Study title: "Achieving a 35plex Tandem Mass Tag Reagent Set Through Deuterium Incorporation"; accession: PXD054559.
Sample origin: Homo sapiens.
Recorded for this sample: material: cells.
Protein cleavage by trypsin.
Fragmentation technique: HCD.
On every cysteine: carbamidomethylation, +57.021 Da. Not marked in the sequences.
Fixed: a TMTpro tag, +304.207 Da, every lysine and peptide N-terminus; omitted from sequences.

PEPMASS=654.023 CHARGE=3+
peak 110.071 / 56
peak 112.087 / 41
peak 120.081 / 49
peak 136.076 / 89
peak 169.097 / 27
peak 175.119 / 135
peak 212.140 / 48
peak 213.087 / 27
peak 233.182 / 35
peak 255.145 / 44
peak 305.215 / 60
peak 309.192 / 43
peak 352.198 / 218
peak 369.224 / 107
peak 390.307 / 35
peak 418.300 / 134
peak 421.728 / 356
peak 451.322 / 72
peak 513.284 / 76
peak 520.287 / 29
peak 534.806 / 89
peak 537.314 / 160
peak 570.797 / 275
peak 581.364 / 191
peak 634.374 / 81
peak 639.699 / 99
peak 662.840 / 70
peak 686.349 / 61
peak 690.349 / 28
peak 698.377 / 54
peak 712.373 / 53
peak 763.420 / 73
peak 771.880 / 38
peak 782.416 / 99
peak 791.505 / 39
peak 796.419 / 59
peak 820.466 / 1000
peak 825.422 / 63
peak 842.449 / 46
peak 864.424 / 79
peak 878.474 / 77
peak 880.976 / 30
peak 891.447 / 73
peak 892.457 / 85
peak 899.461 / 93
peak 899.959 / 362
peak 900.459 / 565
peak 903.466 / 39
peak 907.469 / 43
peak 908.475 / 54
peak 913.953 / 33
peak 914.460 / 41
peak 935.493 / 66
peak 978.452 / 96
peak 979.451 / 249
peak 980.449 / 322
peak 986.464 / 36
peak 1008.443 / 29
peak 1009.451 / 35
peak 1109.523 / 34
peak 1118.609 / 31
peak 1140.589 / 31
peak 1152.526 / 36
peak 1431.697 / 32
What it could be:
1. IYPLPDDPSVPAPPR plus a sodium ion in place of a proton (+21.982 Da), site not determined	fairly confident
Protein match: Myoferlin (MYOF, Q9NZM1)
Labelled peaks:
peak 110.071 / 56 [none]
peak 112.087 / 41 [Imm-R-NH3]
peak 120.081 / 49 [none]
peak 136.076 / 89 [Imm-Y]
peak 169.097 / 27 [none]
peak 175.119 / 135 [y1]
peak 212.140 / 48 [none]
peak 213.087 / 27 [none]
peak 233.182 / 35 [none]
peak 255.145 / 44 [y2-NH3]
peak 305.215 / 60 [tag ion]
peak 309.192 / 43 [none]
peak 352.198 / 218 [y3-NH3]
peak 369.224 / 107 [y3]
peak 390.307 / 35 [a1]
peak 418.300 / 134 [b1]
peak 421.728 / 356 [none]
peak 451.322 / 72 [none]
peak 513.284 / 76 [none]
peak 520.287 / 29 [y5-NH3]
peak 534.806 / 89 [none]
peak 537.314 / 160 [y5]
peak 570.797 / 275 [none]
peak 581.364 / 191 [b2]
peak 634.374 / 81 [none]
peak 639.699 / 99 [none]
peak 662.840 / 70 [none]
peak 686.349 / 61 [none]
peak 690.349 / 28 [y13(2+)]
peak 698.377 / 54 [none]
peak 712.373 / 53 [none]
peak 763.420 / 73 [none]
peak 771.880 / 38 [y14(2+)]
peak 782.416 / 99 [none]
peak 791.505 / 39 [b4]
peak 796.419 / 59 [none]
peak 820.466 / 1000 [y8]
peak 825.422 / 63 [none]
peak 842.449 / 46 [none]
peak 864.424 / 79 [none]
peak 878.474 / 77 [none]
peak 880.976 / 30 [none]
peak 891.447 / 73 [none]
peak 892.457 / 85 [none]
peak 899.461 / 93 [none]
peak 899.959 / 362 [none]
peak 900.459 / 565 [none]
peak 903.466 / 39 [none]
peak 907.469 / 43 [none]
peak 908.475 / 54 [none]
peak 913.953 / 33 [none]
peak 914.460 / 41 [none]
peak 935.493 / 66 [y9]
peak 978.452 / 96 [none]
peak 979.451 / 249 [none]
peak 980.449 / 322 [none]
peak 986.464 / 36 [none]
peak 1008.443 / 29 [none]
peak 1009.451 / 35 [none]
peak 1109.523 / 34 [none]
peak 1118.609 / 31 [none]
peak 1140.589 / 31 [b7]
peak 1152.526 / 36 [y11-NH3]
peak 1431.697 / 32 [none]